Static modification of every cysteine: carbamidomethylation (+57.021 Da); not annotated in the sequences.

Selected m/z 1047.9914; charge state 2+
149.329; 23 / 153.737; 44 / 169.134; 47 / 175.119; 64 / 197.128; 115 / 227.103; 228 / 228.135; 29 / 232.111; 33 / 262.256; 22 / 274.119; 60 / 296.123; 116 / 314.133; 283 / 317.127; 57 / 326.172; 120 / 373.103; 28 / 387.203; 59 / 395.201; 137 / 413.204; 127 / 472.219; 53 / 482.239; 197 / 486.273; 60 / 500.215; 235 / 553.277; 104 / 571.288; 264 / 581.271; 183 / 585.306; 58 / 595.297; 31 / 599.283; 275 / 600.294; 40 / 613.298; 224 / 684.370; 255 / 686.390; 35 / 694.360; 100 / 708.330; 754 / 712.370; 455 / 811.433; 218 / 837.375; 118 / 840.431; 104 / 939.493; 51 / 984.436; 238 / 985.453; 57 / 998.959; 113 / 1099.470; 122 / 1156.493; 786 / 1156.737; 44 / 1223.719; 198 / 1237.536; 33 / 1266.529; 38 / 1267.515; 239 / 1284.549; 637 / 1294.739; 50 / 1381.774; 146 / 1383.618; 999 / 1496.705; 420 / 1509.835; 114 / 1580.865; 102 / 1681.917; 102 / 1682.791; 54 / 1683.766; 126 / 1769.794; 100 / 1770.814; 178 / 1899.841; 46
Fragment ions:
a2 169.134
y1 175.119
b2 197.128
PE internal 227.103
VQ internal 228.135
SW internal 274.119
PES-H2O internal 296.123
PES internal 314.133
b3 326.172
SWI internal 387.203
y3 395.201
b4 413.204
y4 482.239
SWIV internal 486.273
PESW internal 500.215
a5 571.288
b5-H2O 581.271
b5 599.283
PESWI internal 613.298
a6 684.370
b6-H2O 694.360
y6 708.330
b6 712.370
b7 811.433
y7 837.375
b8 939.493
y8 984.436
y9 1099.470
y10 1156.493
y11-H2O 1266.529
y11-NH3 1267.515
y11 1284.549
y12 1383.618
y13 1496.705
y14 1682.791
b15-NH3 1683.766
Possible sequences: {"VPESWIVQGDFEPESGYR": "99%"}
Theoretical neutral mass: 2093.9694 Da
Share of listed intensity explained: 82%
Bonds covered: 14 of 17
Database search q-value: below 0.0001
Source protein: HTH-type transcriptional repressor PurR (purR, P0ACP8)
Species: Escherichia coli
Neutral mass: 2093.968 Da
Order not shown by the fragments: V1-P2, P13-E14, G16-Y17

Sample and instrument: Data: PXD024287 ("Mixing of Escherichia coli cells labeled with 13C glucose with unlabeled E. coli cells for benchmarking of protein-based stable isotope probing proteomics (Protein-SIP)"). The sample comes from Escherichia coli. Experimental condition: strain: K-12; material: cell pellet; medium: M9 minimal medium with glucose. The proteins were cleaved with trypsin. For these measurements the instrument was Q Exactive Plus and fragmentation was done by HCD.